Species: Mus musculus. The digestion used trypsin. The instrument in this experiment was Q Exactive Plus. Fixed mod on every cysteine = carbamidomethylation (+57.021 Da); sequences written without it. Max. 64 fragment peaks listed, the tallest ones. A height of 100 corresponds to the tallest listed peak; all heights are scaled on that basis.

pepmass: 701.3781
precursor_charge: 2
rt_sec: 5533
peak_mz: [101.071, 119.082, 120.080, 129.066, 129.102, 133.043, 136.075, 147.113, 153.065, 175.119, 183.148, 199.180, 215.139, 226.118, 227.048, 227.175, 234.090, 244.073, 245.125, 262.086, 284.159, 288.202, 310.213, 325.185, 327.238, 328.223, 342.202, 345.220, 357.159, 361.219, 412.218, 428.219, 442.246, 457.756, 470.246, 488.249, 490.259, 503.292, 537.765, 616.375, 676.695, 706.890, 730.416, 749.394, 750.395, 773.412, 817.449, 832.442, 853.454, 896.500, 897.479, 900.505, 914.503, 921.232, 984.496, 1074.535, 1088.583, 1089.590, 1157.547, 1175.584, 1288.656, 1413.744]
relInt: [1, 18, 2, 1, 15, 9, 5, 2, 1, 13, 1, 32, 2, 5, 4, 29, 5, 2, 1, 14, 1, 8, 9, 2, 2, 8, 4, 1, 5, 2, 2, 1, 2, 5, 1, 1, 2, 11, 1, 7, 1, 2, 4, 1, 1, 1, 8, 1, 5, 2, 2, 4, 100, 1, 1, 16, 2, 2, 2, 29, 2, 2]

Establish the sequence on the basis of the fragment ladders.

From precursor m/z 701.3781 and charge 2+, the neutral mass comes to 1400.742 Da.

The y series is read from the C-terminus and starts from water plus a proton (19.018):
y1 175.119: +156.101 = R
y2 288.202: +113.083 = L/I
y3 345.220: +57.018 = G
y5 503.292: +158.072 = a mass that would fit A + S, or G + T
y6 616.375: +113.083 = L/I
y7 730.416: +114.041 = N
y8 817.449: +87.033 = S
y9 914.503: +97.054 = P
y10 1074.535: +160.032 = C(+57.02)
y11 1175.584: +101.049 = T
y12 1288.656: +113.072 = L/I
Going from the last y ion to the whole peptide (MH+): 113.09 = L/I

Starting from a proton (1.007), the b series reads from the N-terminus:
b2 227.175: +226.168 = maybe L/I + L/I
b3 328.223: +101.048 = T
b4 488.249: +160.026 = C(+57.02)

Reading, N- to C-terminus: LLTCPSNL{158.072}GLR (unresolved stretches are given as masses). L stands for leucine or isoleucine, which have the same mass.

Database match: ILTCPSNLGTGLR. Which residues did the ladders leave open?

- GT: calculated 158.069, observed 158.072
Its calculated mass is 1400.745 Da, and the precursor gives 1400.742.

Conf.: 99%
Fragment assignments:
- 175.12: y(1)
- 288.20: y(2)
- 345.22: y(3)
- 503.29: y(5)
- 616.38: y(6)
- 730.42: y(7)
- 817.45: y(8)
- 914.50: y(9)
- 457.76: y(9)^2
- 1074.54: y(10)
- 537.77: y(10)^2
- 1175.58: y(11)
- 1288.66: y(12)
- 227.18: b(2)
- 328.22: b(3)
- 488.25: b(4)
- 896.50: y(9)-H2O
- 897.48: y(9)-NH3
- 310.21: b(3)-H2O
- 470.25: b(4)-H2O
- 199.18: a(2)
- 215.14: int LT
- 234.09: int TC-CO
- 244.07: int TC-H2O
- 262.09: int TC
- 412.22: int PSNL
- 133.04: immonium C(cam)